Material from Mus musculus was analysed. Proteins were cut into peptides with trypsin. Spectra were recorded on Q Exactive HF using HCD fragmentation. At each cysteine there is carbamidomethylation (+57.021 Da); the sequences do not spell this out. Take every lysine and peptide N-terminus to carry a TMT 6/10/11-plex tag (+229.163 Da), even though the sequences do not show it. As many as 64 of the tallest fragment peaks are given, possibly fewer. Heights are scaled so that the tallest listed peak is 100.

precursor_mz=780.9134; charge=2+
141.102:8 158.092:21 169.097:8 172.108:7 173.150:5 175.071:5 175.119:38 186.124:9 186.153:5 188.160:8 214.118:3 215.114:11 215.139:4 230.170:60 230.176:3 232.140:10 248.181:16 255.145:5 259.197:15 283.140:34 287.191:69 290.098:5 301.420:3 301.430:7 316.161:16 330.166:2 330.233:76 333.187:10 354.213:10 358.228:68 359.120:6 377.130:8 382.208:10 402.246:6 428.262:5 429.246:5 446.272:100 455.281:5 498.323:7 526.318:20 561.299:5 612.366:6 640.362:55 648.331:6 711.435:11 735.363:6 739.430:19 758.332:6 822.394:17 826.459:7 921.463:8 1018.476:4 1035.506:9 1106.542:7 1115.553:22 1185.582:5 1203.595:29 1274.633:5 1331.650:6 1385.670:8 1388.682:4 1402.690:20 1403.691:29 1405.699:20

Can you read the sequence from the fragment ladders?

The precursor at m/z 780.9134 with charge 2+ has a neutral mass of 1559.812 Da.

y series | from C-terminus | start H2O + H+ (19.018):
y1 175.119: +156.101 = R
y2 232.140: +57.021 = G
y3 333.187: +101.047 = T
y4 446.272: +113.085 = L/I
y5 561.299: +115.027 = D
y6 648.331: +87.032 = S
y7 735.363: +87.032 = S
y8 822.394: +87.031 = S
y9 921.463: +99.069 = V
y10 1035.506: +114.043 = N
y11 1106.542: +71.036 = A
y12 1203.595: +97.053 = P
y13 1274.633: +71.038 = A
Step from the final y ion to the whole peptide (MH+): 286.19 = G with the terminal +229.16

b series (read from the N-terminus; start 1.007, a proton):
b1 287.191: +286.184 = G with the terminal +229.16
b2 358.228: +71.037 = A
b3 455.281: +97.053 = P
b4 526.318: +71.037 = A
b5 640.362: +114.044 = N
b6 739.430: +99.068 = V
b7 826.459: +87.029 = S
b(n) 1115.553: +289.094 = an unread stretch

This spectrum was matched to GAPANVSSSDLTGR, which has a computed mass of 1559.811 Da. The steps do not tell L from I, so the letters chosen there are not shown by the ladders.

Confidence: 0.99
Marked peaks: int. AP-CO at 141.10; y1-NH3+ at 158.09; int. AP at 169.10; int. SS at 175.07; y1+ at 175.12; int. NV-CO at 186.12; int. NV at 214.12; y2-NH3+ at 215.11; int. LT at 215.14; intact tag at 230.17; y2+ at 232.14; a1+ at 259.20; int. PAN at 283.14; b1+ at 287.19; int. SSD at 290.10; y3-NH3+ at 316.16; int. DLT at 330.17; a2+ at 330.23; y3+ at 333.19; b2+ at 358.23; int. SSSD at 377.13; int. PANV at 382.21; y4-H2O+ at 428.26; y4-NH3+ at 429.25; y4+ at 446.27; b3+ at 455.28; a4+ at 498.32; b4+ at 526.32; y5+ at 561.30; a5+ at 612.37; b5+ at 640.36; y6+ at 648.33; a6+ at 711.44; y7+ at 735.36; b6+ at 739.43; y8+ at 822.39; b7+ at 826.46; y9+ at 921.46; y10-NH3+ at 1018.48; y10+ at 1035.51; y11+ at 1106.54; b10+ at 1115.55; y12-H2O+ at 1185.58; y12+ at 1203.60; y13+ at 1274.63